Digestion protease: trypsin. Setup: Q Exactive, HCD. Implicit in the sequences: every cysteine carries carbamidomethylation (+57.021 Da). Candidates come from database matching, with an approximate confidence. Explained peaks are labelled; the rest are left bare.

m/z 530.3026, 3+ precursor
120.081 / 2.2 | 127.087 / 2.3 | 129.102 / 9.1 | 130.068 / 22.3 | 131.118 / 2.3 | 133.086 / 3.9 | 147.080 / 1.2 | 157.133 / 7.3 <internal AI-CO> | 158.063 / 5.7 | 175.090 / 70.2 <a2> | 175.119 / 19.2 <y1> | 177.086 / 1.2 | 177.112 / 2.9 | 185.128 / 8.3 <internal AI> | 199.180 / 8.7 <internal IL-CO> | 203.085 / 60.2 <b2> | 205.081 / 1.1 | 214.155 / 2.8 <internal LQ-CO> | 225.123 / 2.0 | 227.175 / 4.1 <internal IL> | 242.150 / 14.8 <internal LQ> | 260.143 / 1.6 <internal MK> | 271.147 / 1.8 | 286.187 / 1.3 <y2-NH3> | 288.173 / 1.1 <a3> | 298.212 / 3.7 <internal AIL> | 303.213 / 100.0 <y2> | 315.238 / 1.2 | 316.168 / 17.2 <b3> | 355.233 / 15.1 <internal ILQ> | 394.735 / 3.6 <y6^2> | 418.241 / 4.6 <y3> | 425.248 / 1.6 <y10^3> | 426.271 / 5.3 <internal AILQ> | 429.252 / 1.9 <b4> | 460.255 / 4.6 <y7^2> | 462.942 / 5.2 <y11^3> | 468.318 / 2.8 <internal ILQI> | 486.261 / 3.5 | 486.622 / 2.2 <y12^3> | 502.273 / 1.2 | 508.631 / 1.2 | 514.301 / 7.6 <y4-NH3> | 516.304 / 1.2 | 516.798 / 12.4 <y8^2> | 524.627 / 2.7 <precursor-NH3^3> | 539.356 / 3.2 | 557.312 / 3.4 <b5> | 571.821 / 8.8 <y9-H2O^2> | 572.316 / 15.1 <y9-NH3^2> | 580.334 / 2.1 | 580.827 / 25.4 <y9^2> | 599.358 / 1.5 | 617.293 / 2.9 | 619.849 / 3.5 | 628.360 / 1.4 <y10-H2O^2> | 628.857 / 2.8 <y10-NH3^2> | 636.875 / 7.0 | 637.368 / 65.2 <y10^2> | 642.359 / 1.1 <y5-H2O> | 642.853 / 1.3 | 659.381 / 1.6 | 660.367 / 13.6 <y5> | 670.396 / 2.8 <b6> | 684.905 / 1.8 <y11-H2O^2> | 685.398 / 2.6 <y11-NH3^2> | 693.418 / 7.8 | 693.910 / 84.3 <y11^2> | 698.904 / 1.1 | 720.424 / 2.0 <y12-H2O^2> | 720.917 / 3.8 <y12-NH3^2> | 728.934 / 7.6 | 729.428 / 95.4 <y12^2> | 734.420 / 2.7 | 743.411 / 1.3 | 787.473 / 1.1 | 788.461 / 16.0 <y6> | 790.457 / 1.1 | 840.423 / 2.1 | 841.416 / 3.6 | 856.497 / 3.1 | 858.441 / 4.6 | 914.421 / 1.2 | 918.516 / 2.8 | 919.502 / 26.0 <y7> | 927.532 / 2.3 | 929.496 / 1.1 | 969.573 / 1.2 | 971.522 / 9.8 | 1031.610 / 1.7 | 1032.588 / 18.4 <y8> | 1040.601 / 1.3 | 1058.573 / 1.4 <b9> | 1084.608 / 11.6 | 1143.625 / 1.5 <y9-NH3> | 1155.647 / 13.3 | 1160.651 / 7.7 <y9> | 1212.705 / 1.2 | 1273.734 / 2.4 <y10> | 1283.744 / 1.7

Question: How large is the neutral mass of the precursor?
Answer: M = (m/z − 1.00728) × 3 = 1587.886 Da.

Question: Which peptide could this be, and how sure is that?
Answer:
- MAILQIMKELN(deam)KR (prob. 99%)